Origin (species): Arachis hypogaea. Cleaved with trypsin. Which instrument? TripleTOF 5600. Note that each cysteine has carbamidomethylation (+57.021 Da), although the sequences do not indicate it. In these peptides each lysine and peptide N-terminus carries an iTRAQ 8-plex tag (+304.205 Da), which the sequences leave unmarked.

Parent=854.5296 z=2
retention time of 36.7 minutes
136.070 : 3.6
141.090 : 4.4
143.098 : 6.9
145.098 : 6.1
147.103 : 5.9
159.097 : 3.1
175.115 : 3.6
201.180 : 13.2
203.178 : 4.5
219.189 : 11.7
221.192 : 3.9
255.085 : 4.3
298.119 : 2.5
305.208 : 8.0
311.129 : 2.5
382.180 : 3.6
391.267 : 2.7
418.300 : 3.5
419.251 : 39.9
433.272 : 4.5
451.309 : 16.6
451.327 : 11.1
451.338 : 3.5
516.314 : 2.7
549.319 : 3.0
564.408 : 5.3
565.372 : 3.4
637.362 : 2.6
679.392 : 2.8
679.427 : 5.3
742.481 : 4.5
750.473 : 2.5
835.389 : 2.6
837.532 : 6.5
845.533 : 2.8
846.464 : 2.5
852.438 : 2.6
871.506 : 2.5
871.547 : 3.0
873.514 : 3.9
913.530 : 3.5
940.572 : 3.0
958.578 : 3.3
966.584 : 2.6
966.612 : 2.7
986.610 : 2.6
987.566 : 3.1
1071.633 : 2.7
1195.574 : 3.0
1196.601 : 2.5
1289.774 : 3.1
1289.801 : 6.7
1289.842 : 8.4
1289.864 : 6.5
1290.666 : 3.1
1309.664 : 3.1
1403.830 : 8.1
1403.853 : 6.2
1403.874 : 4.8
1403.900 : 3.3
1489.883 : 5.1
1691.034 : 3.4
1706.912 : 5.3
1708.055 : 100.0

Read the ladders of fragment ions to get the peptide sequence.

With m/z 854.5296 and charge 2+, the precursor has a neutral mass of 1707.045 Da.

y series (read from the C-terminus; start 19.018, water plus a proton):
y1 451.309: +432.291 = K(+304.21)
y2 564.408: +113.099 = L/I
y3 750.473: +186.065 = W
y? 1289.774: +539.301 = a stretch that the mass alone does not identify
The whole peptide (MH+) lies 418.28 above the last y ion, matching N with the terminal +304.21

Reading from the N-terminal end, the b series starts at a proton (1.007):
b1 419.251: +418.244 = N with the terminal +304.21
b2 516.314: +97.063 = P
b4 742.481: +226.167 = perhaps L/I + L/I
b5 871.506: +129.025 = E

Joining the ladders at b 871.506 and y 750.473: 87.08 = S

Combined: NP<226.167>ESWLK. These steps give only the mass of each gap. L stands for leucine or isoleucine, which have the same mass.

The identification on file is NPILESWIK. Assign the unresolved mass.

Gap 226.167 -> IL (226.168)
Whole peptide: calculated 1707.018 Da, measured 1707.045.

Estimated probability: 99%
Peak labels:
* 305.208 = cleaved tag
* 391.267 = a1
* 419.251 = b1
* 451.309 = y1
* 516.314 = b2
* 564.408 = y2
* 742.481 = b4
* 750.473 = y3
* 871.506 = b5
* 1289.774 = y8